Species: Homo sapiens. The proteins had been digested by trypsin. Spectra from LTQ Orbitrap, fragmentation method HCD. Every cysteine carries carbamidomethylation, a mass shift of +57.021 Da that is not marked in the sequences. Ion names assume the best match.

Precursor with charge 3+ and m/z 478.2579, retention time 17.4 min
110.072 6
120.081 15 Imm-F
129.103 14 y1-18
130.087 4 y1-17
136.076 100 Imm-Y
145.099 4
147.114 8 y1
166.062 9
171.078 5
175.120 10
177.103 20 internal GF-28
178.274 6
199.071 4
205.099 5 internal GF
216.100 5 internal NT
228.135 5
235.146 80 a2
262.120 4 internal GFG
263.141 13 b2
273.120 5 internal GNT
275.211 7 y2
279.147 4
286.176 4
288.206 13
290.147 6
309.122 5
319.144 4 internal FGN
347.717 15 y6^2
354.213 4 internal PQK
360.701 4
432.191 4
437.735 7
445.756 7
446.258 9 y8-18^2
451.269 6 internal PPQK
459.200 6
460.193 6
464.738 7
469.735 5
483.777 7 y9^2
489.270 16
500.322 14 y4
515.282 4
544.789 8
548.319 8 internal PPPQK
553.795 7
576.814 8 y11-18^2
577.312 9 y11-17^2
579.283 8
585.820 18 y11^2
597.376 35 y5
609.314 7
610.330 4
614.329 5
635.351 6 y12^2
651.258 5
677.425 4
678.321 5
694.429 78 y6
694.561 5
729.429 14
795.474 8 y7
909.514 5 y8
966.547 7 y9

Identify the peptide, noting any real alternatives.
YVGFGNTPPPQKK
Match confidence: 0.99

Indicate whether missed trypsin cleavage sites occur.
It contains 1, located after K12.